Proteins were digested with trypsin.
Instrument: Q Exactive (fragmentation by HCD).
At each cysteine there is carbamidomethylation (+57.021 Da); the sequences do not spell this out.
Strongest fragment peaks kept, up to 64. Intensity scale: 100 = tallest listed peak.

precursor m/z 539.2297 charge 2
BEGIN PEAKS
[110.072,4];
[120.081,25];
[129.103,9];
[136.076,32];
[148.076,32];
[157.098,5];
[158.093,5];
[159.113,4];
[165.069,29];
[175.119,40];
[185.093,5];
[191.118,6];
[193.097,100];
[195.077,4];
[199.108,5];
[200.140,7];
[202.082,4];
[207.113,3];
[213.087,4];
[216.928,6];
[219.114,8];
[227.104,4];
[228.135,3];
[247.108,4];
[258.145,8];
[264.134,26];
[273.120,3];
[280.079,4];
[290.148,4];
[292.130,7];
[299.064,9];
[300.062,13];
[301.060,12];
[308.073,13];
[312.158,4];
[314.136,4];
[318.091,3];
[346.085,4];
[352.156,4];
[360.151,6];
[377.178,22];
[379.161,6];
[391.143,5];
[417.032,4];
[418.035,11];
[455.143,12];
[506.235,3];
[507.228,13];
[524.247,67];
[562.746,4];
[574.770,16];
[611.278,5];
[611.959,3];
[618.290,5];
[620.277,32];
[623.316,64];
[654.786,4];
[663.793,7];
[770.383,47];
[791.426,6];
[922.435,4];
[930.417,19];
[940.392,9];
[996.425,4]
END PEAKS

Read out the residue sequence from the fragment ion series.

Taking the precursor at m/z 539.2297 with its charge of 2+, we get a neutral mass of 1076.445 Da.

Beginning at water plus a proton (19.018), read the y ions from the C-terminus:
y1 175.119: +156.101 = R
y2 290.148: +115.029 = D
y3 377.178: +87.030 = S
y4 524.247: +147.069 = F
y5 623.316: +99.069 = V
y6 770.383: +147.067 = F
y7 930.417: +160.034 = C(+57.02)
Gap between the last y ion and the whole peptide (MH+): 147.04 = M(+15.99)

Take a proton (1.007) as the start and read the b series from the N-terminus:
b2 308.073: +307.066 = a gap, perhaps C(+57.02) + M(+15.99)
b3 455.143: +147.070 = F

So the match is M(ox)CFVFSDR, and its mass works out to 1076.442 Da.

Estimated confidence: firm, 99%
Peak labels: 175.119 = y1, 290.148 = y2, 377.178 = y3, 524.247 = y4, 623.316 = y5, 312.158 = y5²⁺, 770.383 = y6, 930.417 = y7, 308.073 = b2, 455.143 = b3, 158.093 = y1-NH3, 273.120 = y2-NH3, 360.151 = y3-NH3, 506.235 = y4-H2O, 391.143 = b3-CH4SO, 280.079 = a2, 507.228 = p-CH4SO²⁺, 120.081 = imm. F